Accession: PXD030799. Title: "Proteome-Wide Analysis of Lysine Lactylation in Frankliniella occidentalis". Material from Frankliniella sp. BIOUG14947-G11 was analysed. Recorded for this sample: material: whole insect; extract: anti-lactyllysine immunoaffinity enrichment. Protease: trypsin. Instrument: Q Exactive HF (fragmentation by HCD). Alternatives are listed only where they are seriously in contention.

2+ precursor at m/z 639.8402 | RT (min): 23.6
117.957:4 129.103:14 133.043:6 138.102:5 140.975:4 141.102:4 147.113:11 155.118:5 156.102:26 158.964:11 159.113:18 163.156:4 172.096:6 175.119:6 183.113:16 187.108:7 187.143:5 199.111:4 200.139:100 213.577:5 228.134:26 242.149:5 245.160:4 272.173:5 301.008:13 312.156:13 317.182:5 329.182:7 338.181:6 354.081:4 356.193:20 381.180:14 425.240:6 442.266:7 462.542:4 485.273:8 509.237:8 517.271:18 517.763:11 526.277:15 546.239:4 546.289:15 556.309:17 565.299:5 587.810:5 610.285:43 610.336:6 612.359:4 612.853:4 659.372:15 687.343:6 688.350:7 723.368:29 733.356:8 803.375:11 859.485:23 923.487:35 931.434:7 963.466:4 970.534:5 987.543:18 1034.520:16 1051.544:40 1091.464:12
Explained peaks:
ion	m/z
y1	147.113
y3	381.180
y4	509.237
y5	610.285
y6	723.368
y7	923.487
y8	1051.544
y8(2+)	526.277
b2	228.134
b3	356.193
b4	556.309
y1-18	129.103
y3-64	317.182
y5-64	546.289
y6-64	659.372
y7-64	859.485
y8-64	987.543
y8-17	1034.520
y8-18(2+)	517.271
y8-17(2+)	517.763
b3-18	338.181
a2	200.139
int. IQ	242.149
int. QK[Lactyl]	329.182
int. IQK[Lactyl]	442.266
Plausible peptides:
1) NIQK[Lactyl]ITQSM[Oxidation]K (good)
Calculated mass: 1277.6649 Da
Precursor mass error: +0.7 ppm
Matched intensity: 65%
Precursor neutral mass: 1277.666 Da